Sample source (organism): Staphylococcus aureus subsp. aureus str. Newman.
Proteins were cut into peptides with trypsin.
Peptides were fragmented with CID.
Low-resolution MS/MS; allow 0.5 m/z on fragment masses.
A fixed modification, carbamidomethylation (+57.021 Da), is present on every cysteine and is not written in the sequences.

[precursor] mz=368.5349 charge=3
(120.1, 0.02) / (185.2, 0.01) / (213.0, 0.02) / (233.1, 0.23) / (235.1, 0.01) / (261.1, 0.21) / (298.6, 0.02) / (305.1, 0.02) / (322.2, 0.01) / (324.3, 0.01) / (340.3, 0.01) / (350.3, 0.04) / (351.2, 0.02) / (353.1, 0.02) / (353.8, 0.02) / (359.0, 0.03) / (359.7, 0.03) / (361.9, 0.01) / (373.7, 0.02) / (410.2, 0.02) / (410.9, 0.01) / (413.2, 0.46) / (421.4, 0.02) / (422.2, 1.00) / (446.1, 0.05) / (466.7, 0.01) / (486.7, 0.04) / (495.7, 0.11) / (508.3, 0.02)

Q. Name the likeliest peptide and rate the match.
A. IFPHTPYTK
Confidence: 99%

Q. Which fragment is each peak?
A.
mz,ion
233.1,a2
261.1,b2
298.6,b5++
373.7,y6++
413.2,y7-H2O++
422.2,y7++
495.7,y8++
508.3,y4

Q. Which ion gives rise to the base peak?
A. m/z 422.2 represents y7++, namely the last 7 residues (PHTPYTK), charge 2+.

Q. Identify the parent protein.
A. Large ribosomal subunit protein uL16 (rplP, A6QJ85), residues 68 to 76.